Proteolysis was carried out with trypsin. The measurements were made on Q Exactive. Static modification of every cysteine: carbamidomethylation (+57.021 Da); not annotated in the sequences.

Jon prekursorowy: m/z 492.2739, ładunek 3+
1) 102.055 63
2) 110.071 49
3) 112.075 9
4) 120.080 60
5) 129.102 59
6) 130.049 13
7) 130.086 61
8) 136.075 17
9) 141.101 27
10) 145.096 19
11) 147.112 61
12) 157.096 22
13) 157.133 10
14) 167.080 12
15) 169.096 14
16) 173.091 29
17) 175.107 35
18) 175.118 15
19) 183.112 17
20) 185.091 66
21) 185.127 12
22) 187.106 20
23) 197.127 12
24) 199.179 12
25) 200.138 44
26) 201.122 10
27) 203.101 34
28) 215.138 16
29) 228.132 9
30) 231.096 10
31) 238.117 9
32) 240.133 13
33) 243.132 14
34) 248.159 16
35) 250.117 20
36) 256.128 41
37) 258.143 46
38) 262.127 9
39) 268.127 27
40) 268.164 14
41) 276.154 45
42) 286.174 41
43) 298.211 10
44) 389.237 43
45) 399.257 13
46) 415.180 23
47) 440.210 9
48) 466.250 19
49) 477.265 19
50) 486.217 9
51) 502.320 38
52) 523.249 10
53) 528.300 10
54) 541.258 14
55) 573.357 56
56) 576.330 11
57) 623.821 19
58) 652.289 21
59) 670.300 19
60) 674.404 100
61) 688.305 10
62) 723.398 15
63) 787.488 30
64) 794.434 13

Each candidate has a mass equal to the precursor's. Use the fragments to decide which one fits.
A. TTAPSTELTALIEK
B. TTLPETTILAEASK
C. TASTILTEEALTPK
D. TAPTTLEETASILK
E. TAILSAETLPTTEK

TTAPSTELTALIEK, option A.

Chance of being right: 0.99
Ion assignments: immonium E = 102.06 | y1-H2O = 129.10 | y1-NH3 = 130.09 | internal-AP-CO = 141.10 | internal-TA-CO = 145.10 | y1 = 147.11 | internal-AL-CO = 157.13 | internal-AP = 169.10 | internal-TA = 173.09 | a2 = 175.11 | b2-H2O = 185.09 | internal-AL = 185.13 | internal-LT-H2O = 197.13 | b2 = 203.10 | internal-LT = 215.14 | internal-TE = 231.10 | internal-EL = 243.13 | b3-H2O = 256.13 | y2-H2O = 258.14 | internal-LTA-H2O = 268.16 | y2 = 276.15 | internal-LTA = 286.17 | internal-ALI = 298.21 | y3 = 389.24 | internal-LTAL = 399.26 | internal-PSTE = 415.18 | b5-H2O = 440.21 | y4 = 502.32 | b6-H2O = 541.26 | y5 = 573.36 | b7-H2O = 670.30 | y6 = 674.40 | b7 = 688.31 | y7 = 787.49
Probable second peptide in the scan: NLDSLHAFVSAATK [z=3] - b2 = 228.13 | y2 = 248.16 | y5 = 477.27 | y6 = 576.33 | y7 = 723.40 | y8 = 794.43